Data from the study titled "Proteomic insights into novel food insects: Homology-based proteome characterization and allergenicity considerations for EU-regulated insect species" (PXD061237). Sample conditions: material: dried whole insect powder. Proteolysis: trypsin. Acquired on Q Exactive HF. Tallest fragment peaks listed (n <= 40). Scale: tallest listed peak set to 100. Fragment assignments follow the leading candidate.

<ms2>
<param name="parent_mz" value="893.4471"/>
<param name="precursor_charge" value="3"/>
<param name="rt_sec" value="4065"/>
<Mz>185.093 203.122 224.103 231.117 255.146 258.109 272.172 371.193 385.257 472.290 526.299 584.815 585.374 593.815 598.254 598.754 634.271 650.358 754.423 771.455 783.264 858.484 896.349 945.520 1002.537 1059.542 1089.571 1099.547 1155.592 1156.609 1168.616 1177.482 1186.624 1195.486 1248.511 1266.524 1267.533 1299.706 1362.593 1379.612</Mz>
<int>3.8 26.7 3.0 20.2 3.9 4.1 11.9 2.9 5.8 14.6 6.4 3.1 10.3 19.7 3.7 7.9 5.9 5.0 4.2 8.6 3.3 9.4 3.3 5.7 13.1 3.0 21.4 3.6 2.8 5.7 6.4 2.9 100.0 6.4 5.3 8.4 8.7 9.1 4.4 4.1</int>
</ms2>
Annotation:
m/z 272.17: y2
m/z 385.26: y3
m/z 472.29: y4
m/z 585.37: y5
m/z 771.46: y6
m/z 858.48: y7
m/z 945.52: y8
m/z 1002.54: y9
m/z 1089.57: y10
m/z 1186.62: y11
m/z 593.82: y11 2+
m/z 1299.71: y12
m/z 650.36: y12 2+
m/z 231.12: b2
m/z 783.26: b7
m/z 896.35: b8
m/z 1195.49: b11
m/z 1266.52: b12
m/z 1379.61: b13
m/z 255.15: y2-NH3
m/z 754.42: y6-NH3
m/z 1168.62: y11-H2O
m/z 584.82: y11-H2O 2+
m/z 1177.48: b11-H2O
m/z 1248.51: b12-H2O
m/z 203.12: a2
m/z 185.09: internal PS
m/z 258.11: internal EGA
m/z 371.19: internal VDGV
m/z 1267.53: b12 M+1
Peptide call: VMVDGVELLEGAILPSGSSWLSLPR and an iron(III) ion in place of three protons (+52.911 Da), position not fixed by the fragments (confidence 0.90)
From protein: Vitellogenin A (VgA, A0A1L5LBJ0); Position in protein: 1098-1122; Precursor neutral mass: 2677.319 Da